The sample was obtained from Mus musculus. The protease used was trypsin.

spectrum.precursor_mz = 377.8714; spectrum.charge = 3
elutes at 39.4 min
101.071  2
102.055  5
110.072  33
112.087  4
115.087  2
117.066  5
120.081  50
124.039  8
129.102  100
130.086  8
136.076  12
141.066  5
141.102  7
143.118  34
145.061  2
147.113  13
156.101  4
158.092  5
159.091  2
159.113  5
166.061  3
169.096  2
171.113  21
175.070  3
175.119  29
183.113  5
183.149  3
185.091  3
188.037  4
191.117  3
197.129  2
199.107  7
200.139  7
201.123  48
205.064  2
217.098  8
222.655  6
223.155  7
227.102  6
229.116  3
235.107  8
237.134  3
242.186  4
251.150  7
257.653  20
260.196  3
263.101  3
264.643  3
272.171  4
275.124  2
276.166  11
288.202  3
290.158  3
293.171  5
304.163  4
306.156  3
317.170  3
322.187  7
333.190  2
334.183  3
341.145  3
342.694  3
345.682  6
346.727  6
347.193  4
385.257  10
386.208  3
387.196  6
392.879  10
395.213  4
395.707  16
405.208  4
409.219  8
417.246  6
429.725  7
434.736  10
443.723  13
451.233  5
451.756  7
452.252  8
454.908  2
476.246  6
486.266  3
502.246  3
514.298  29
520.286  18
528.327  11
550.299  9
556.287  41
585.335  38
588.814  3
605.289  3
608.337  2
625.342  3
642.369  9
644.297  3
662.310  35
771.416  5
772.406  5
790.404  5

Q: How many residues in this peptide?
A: 10 residues.

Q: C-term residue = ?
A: Arginine, written R.

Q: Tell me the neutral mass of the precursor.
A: 1130.592 Da. Working: subtract the proton mass 1.00728 from the m/z, then multiply by 3.

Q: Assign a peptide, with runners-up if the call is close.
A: DIIKGEAETR [99%]

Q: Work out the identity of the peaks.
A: {"Imm-E": 102.055, "Imm-R-NH3": 112.087, "y1-NH3": 158.092, "y1": 175.119, "a2": 201.123, "b2": 229.116, "y2": 276.166, "y3-H2O": 387.196, "y7^2": 395.707, "y3": 405.208, "y8^2": 452.252, "y4": 476.246, "y5": 605.289, "y6-H2O": 644.297, "y6": 662.310, "y7": 790.404}

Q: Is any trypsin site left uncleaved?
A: 1 (after K4).